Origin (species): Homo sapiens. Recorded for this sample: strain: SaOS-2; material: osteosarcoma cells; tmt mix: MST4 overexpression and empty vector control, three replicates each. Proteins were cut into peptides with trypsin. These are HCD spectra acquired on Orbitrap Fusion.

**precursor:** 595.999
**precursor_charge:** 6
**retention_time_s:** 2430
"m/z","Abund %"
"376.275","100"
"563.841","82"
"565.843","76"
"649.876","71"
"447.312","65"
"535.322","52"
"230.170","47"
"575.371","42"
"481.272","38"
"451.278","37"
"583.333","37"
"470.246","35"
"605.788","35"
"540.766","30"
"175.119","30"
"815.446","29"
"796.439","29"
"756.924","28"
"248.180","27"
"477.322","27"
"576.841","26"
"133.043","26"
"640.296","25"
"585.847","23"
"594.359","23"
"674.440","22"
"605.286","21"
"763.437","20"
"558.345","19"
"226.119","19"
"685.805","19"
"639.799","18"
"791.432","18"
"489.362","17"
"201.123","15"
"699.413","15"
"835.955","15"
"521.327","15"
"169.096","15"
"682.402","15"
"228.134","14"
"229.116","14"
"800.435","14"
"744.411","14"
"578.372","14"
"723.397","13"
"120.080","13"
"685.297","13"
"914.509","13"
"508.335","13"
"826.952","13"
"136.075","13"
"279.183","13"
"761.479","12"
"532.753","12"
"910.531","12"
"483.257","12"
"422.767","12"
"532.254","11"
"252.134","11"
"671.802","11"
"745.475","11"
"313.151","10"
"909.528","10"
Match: [+229.1629]-K[+229.1629]QEGPATQVDSAVGTLPATSPQSTSVQAK[+229.1629] - 0.99
Formula: C145[13C]12H263N38[15N]3O52
Calculated monoisotopic mass: 3569.9509 Da
Share of listed intensity explained: 41%
Cleavages seen: 13 of 28
Protein: Isoform 6 of Treacle protein (TCOF1, Q13428-6)
Location: 1054-1082
Taxon: Homo sapiens
Fragment annotation:
* 226.12 = internal GPA
* 228.13 = internal AVG
* 230.17 = cleaved tag
* 313.15 = internal SPQ
* 376.28 = y1
* 422.77 = b3++
* 447.31 = y2
* 451.28 = b4++
* 535.32 = b6++
* 558.35 = y3-NH3
* 575.37 = y3
* 576.84 = b7-H2O++
* 585.85 = b7++
* 649.88 = b8++
* 674.44 = y4
* 699.41 = b9++
* 756.92 = b10++
* 791.43 = b11-H2O++
* 800.44 = b11++
* 826.95 = b12-H2O++
* 835.96 = b12++